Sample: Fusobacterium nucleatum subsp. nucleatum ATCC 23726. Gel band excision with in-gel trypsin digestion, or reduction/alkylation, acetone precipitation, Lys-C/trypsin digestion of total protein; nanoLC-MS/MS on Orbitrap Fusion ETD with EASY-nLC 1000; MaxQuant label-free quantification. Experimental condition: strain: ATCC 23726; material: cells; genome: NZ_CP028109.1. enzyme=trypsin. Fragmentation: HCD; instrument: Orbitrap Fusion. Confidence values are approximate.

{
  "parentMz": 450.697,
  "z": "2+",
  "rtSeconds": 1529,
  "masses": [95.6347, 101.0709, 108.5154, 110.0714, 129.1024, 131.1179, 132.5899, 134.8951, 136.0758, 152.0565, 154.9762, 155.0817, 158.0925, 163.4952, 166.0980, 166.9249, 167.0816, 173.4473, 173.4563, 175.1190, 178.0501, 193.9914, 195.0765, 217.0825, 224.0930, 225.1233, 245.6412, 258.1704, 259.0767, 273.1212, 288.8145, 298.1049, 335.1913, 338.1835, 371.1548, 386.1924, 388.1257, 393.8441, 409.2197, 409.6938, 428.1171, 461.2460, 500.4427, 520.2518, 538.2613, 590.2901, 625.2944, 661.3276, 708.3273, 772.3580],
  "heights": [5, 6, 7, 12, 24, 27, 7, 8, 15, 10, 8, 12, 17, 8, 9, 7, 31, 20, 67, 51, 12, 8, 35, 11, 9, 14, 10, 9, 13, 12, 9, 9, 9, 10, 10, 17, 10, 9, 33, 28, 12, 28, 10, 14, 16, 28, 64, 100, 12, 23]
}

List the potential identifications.
#1 QM(ox)SEAYR, probability 0.99

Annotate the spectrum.
625.2944 y5 | 175.1190 y1 | 409.2197 y3 | 158.0925 y1-NH3 | 538.2613 y4 | 136.0758 imm Y | 520.2518 y4-H2O | 259.0767 b2-NH3 | 708.3273 y6-CH4SO | 338.1835 y2 | 101.0709 a1

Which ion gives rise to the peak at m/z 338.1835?
Ion: y2. m/z: 338.1835. Corresponds to the last 2 residues (YR), charge 1+.

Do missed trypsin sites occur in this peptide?
There are none.

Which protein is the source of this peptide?
Isoleucine--tRNA ligase (ileS, Q8RH47), residues 651 to 657.